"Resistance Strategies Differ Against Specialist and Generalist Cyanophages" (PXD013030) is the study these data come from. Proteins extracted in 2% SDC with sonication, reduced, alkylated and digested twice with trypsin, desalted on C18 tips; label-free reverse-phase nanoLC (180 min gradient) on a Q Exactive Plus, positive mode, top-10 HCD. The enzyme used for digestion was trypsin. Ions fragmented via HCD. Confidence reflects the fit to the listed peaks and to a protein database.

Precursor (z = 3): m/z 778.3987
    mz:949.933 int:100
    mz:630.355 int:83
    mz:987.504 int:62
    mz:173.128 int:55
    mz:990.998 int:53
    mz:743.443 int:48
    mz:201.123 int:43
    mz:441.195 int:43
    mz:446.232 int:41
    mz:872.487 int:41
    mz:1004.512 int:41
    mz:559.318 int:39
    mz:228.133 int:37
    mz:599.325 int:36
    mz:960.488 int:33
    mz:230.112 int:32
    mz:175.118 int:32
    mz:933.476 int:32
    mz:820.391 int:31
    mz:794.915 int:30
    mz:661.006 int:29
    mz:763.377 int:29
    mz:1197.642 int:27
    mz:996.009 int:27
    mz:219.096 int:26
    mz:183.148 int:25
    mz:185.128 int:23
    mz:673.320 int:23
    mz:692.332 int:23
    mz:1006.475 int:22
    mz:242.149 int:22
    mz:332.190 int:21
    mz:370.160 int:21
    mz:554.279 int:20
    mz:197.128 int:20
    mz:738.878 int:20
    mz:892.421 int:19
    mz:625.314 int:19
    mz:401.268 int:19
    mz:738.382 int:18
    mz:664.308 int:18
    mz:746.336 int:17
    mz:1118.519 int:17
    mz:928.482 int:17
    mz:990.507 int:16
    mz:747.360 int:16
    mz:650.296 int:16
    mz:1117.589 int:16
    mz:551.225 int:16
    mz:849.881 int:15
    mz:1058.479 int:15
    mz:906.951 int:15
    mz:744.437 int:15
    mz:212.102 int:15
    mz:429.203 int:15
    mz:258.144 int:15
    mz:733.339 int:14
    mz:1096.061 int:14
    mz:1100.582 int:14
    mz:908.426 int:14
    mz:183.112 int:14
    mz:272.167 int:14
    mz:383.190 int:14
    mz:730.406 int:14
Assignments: 228.133 is b2, 258.144 is y2-NH3, 332.190 is y3, 383.190 is GPLD internal, 429.203 is y4-NH3, 446.232 is y4, 551.225 is b4, 559.318 is y5, 599.325 is y11^2+, 630.355 is y6, 664.308 is b5, 743.443 is y7, 763.377 is b6, 872.487 is y8, 987.504 is y9, 1100.582 is y10, 1118.519 is b11-H2O, 1197.642 is y11
Shortlist:
* INYC[+57.0215]LVTGGTGPLDELAINGQK - very strong
Chemical formula: C101H165N27O34S; Theoretical neutral mass: 2332.1733 Da; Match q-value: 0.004; Measured neutral mass: 2332.174 Da; Peptide ends: one end was not made by the enzyme; Order not shown by the fragments: I1-N2, Y3-C4, T7-G11, G20-K22